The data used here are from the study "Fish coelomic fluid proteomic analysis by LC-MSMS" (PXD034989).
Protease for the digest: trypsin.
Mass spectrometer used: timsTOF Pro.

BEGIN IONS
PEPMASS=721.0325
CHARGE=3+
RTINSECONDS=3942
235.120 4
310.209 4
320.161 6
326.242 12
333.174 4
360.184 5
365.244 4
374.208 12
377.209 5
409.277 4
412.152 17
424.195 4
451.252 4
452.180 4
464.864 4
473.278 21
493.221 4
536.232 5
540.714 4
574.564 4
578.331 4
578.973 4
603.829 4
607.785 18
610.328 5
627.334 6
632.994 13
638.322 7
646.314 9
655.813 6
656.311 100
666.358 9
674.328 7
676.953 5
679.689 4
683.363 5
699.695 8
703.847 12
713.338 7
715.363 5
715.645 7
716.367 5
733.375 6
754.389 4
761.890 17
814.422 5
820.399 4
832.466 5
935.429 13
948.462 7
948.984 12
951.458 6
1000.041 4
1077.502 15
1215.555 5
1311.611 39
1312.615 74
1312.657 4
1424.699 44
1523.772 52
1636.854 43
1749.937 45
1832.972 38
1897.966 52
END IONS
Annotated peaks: y6 at 733.375 | y7 +S at 820.399 | y9 +GA at 948.462 | y10 +E at 1077.502 | y11²⁺ +H at 607.785 | y12 +P at 1311.611 | y12²⁺ at 656.311 | y13 +L at 1424.699 | y14 +V at 1523.772 | y15 +L at 1636.854 | y16 +L at 1749.937 | y17²⁺ +M(ox) at 948.984 | y17³⁺ at 632.994 | b3 +TYM(ox) at 412.152 | b5 +LL at 638.322 | y13-H2O²⁺ at 703.847 | y17-CH4SO at 1832.972 | b7-H2O at 832.466 | a5 at 610.328 | p-CH4SO³⁺ at 699.695 | p-NH3³⁺ at 715.363 | int(PH) at 235.120 | int(LLV) at 326.242 | int(M(ox)LL) at 374.208 | int(M(ox)LLV) at 473.278
Best match: TYM(ox)LLVLPHEGASLQDTEK [very strong, 99%]
Modified residues: oxidation on M3
Theoretical neutral mass: 2160.0773 Da
Mass error: -0.7 ppm
Share of listed intensity explained: 62%
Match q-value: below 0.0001
Neutral mass: 2160.076 Da
Order not shown by the fragments: T1-Y2, G11-A12, L14-K19